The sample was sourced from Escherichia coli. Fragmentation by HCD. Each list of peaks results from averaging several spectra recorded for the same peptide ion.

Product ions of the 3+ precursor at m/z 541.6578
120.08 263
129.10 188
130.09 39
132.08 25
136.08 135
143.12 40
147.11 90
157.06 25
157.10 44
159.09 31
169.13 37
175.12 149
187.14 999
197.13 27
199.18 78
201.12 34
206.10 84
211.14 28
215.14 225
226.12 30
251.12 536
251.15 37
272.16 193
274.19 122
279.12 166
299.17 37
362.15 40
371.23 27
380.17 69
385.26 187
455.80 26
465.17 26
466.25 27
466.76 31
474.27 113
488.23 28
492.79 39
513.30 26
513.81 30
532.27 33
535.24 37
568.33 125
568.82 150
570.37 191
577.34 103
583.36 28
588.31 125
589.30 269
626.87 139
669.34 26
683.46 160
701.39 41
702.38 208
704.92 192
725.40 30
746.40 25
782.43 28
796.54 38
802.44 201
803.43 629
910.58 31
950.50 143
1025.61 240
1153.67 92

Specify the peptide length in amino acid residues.
It has 15 residues.

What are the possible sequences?
TLGVVQN[+0.9840]NIIGKPIR, confident, 98%

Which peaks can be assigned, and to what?
m/z 175.12: y_1
m/z 385.26: y_3
m/z 570.37: y_5
m/z 683.46: y_6
m/z 796.54: y_7
m/z 910.58: y_8
m/z 455.80: y_8^2+
m/z 1025.61: y_9
m/z 513.30: y_9^2+
m/z 1153.67: y_10
m/z 577.34: y_10^2+
m/z 626.87: y_11^2+
m/z 704.92: y_13^2+
m/z 215.14: b_2
m/z 272.16: b_3
m/z 371.23: b_4
m/z 568.82: y_10-NH3^2+
m/z 197.13: b_2-H2O
m/z 187.14: a_2
m/z 129.10: GV-CO internal
m/z 157.10: GV internal
m/z 211.14: PI internal
m/z 513.81: y_9^2+ M+1

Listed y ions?
y1, y3, y5, y6, y7, y8, y9, y10, y11 and y13.

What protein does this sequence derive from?
Putative uric acid sigma-54-dependent transcriptional regulator UacR (uacR, Q46802), residues 192 to 206.

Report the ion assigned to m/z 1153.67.
m/z 1153.67 is due to y_10, that is, the last 10 residues (QNNIIGKPIR), charge 1+.